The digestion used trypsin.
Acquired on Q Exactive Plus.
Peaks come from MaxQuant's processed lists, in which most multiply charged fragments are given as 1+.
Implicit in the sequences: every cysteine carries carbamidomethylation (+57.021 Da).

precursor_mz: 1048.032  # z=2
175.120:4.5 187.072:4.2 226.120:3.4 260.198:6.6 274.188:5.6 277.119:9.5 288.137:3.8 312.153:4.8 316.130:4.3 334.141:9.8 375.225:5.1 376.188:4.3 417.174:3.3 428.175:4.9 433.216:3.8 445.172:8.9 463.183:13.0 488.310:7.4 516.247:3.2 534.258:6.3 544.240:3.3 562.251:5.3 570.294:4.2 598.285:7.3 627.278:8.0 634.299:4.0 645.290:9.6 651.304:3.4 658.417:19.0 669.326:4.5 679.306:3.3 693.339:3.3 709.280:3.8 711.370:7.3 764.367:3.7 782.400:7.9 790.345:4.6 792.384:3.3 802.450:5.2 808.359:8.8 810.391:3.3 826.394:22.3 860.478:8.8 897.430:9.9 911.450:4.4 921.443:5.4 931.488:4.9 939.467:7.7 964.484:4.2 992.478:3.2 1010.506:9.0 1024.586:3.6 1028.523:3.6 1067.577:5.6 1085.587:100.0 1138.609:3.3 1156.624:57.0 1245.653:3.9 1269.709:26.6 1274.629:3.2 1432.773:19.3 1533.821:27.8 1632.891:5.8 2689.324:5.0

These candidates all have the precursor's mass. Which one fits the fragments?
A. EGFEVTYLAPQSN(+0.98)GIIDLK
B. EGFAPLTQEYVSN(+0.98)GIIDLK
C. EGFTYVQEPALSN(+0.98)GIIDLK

A, peptide EGFEVTYLAPQSN(+0.98)GIIDLK. In terms of matched b and y ions, the counts are 15 for A, 7 for B and 7 for C.

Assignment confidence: 98%
Peak assignments: 187.07 = b2+, 226.12 = int PQ, 260.20 = y2+, 277.12 = int FE, 316.13 = b3-H2O+, 334.14 = b3+, 375.23 = y3+, 376.19 = int FEV, 445.17 = b4-H2O+, 463.18 = b4+, 488.31 = y4+, 534.26 = a5+, 544.24 = b5-H2O+, 562.25 = b5+, 598.29 = int PQSN(+0.98)GI, 645.29 = b6-H2O+, 658.42 = y6+, 808.36 = b7-H2O+, 860.48 = y8+, 921.44 = b8-H2O+, 992.48 = b9-H2O+, 1067.58 = y10-H2O+, 1085.59 = y10+, 1138.61 = y11-H2O+, 1156.62 = y11+, 1269.71 = y12+, 1432.77 = y13+, 1533.82 = y14+, 1632.89 = y15+